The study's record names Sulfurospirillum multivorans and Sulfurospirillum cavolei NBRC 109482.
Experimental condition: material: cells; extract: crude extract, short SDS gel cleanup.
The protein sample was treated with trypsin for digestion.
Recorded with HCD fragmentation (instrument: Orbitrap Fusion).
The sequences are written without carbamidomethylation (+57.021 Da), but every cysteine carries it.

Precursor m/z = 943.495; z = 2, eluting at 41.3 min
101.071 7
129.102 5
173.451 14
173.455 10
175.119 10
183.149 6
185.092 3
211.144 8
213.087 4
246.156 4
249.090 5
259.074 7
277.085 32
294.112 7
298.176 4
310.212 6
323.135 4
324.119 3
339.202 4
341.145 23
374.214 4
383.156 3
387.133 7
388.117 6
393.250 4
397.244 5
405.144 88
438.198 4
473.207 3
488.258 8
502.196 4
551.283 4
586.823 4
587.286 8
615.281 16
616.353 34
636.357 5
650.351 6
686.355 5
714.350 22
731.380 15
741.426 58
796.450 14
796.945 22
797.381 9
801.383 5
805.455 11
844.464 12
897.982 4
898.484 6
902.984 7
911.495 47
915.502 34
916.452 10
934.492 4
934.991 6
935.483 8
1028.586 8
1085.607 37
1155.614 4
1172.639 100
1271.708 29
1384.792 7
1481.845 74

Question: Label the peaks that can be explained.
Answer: Q immonium at 101.07 | y1+ at 175.12 | internal PL-CO at 183.15 | internal PL at 211.14 | b2-CH4SO+ at 213.09 | y2+ at 246.16 | a2+ at 249.09 | b2-H2O+ at 259.07 | b2+ at 277.09 | internal PLV at 310.21 | internal QPL at 339.20 | b3-CH4SO+ at 341.15 | y3+ at 374.21 | b3-H2O+ at 387.13 | b3-NH3+ at 388.12 | internal PLVS at 397.24 | b3+ at 405.14 | b4-CH4SO+ at 438.20 | y4+ at 488.26 | b4+ at 502.20 | b5-CH4SO+ at 551.28 | y11++ at 586.82 | a5+ at 587.29 | b5+ at 615.28 | y5+ at 616.35 | y12++ at 636.36 | b6-CH4SO+ at 650.35 | a6+ at 686.36 | b6+ at 714.35 | y6+ at 731.38 | y14++ at 741.43 | y15-H2O++ at 796.45 | y15-NH3++ at 796.95 | b7+ at 801.38 | y15++ at 805.46 | y7+ at 844.46 | precursor-CH4SO++ at 911.50 | y8+ at 915.50 | precursor-H2O++ at 934.49 | precursor-H2O++ isotope at 934.99 | y9+ at 1028.59 | y10+ at 1085.61 | b11+ at 1155.61 | y11+ at 1172.64 | y12+ at 1271.71 | y13+ at 1384.79 | y14+ at 1481.85

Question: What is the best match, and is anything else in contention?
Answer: M(ox)EQPLVSGIALDKNQAR, 99%